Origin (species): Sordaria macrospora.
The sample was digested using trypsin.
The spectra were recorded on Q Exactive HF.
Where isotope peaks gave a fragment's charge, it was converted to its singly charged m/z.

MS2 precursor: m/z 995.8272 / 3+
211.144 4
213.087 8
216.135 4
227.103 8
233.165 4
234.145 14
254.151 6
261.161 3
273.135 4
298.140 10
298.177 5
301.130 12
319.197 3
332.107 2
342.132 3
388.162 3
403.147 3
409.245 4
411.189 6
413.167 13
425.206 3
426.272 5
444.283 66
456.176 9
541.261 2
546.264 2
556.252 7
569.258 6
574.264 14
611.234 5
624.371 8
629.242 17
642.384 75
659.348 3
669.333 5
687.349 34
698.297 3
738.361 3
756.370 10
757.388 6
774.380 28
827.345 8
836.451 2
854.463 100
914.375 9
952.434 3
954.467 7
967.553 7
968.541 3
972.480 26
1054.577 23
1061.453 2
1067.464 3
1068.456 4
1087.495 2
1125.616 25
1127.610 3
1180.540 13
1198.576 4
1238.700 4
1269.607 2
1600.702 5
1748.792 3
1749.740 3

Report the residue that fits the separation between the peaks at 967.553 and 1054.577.
The gap is 87.024, which matches serine (S), residue mass 87.032.

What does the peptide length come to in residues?
Residue count: 28.

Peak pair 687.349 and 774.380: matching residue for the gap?
Measured gap 87.031 versus residue mass 87.032: a match to serine (S).

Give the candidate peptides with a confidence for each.
#1 HYSSVLSPTPEADTDFIASLPDPTPLSK, near certain

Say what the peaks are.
{"y8": 854.46, "y6": 642.38, "y4": 444.28, "b6": 687.35, "b7": 774.38, "b9": 972.48, "y11": 1125.62, "y10": 1054.58, "int(PEADTD)": 629.24, "y2": 234.15, "b5": 574.26, "int(PEAD)": 413.17, "b2": 301.13, "b7-H2O": 756.37, "int(PEA)": 298.14, "int(PD)": 213.09, "int(PE)": 227.10, "y6-H2O": 624.37, "b9-H2O": 954.47, "b5-H2O": 556.25, "y9": 967.55, "int(PDPT)": 411.19, "int(LSP)": 298.18, "b6-H2O": 669.33, "b15": 1600.70, "y4-H2O": 426.27, "b11": 1198.58, "y2-H2O": 216.14, "y12": 1238.70, "int(LP)": 211.14, "a2": 273.14, "int(PTPL)": 409.25, "int(FI-CO)": 233.17, "a6": 659.35, "int(FI)": 261.16, "int(ADTD)": 403.15, "b3": 388.16, "int(PTPE)": 425.21, "b12": 1269.61, "int(DTD)": 332.11, "y8-H2O": 836.45}

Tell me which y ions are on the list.
y2, y4, y6, y8, y9, y10, y11 and y12.

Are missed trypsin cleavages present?
It has none.

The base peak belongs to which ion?
Identity of m/z 854.463: y8 - the last 8 residues (PDPTPLSK), charge 1+.

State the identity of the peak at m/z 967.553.
m/z 967.553 = y9; the last 9 residues (LPDPTPLSK), charge 1+.